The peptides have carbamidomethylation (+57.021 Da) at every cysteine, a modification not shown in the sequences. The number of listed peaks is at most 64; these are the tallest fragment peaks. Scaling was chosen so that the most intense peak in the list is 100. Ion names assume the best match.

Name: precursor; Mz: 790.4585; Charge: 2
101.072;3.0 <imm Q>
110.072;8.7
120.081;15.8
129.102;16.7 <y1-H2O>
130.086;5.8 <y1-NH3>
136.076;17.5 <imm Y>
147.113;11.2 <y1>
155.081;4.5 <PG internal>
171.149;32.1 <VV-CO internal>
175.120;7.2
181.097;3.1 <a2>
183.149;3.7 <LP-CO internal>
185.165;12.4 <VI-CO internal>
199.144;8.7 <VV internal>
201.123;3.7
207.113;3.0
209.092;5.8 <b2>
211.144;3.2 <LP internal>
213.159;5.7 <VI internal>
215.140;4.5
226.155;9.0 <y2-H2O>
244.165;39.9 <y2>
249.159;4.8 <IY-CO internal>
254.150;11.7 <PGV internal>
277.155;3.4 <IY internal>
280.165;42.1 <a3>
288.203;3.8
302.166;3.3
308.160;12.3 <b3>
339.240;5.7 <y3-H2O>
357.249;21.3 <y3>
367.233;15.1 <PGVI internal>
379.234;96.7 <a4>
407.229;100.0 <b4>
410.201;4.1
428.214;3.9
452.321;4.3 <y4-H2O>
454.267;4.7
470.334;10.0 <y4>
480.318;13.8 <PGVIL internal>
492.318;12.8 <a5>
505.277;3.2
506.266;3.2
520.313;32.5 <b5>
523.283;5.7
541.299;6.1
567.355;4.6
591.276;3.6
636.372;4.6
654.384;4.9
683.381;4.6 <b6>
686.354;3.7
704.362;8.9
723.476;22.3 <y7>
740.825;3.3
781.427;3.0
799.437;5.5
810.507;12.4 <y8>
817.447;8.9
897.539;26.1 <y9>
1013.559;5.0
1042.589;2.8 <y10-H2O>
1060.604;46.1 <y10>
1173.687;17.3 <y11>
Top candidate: [Gln->pyro-Glu]-QPVVIYSSPGVILPK
Confidence: confident, 99%
Molecular formula: C76H122N16O20
Calculated mass: 1578.9021 Da
Backbone bonds with an ion: 11 of 14
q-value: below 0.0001
Species: Mus musculus

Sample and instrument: The sample is from Mus musculus. Sample conditions: genotype: wild type; material: skeletal muscle; extract: integral membrane fraction (carbonate-extracted); time: adult. The sample was digested using trypsin.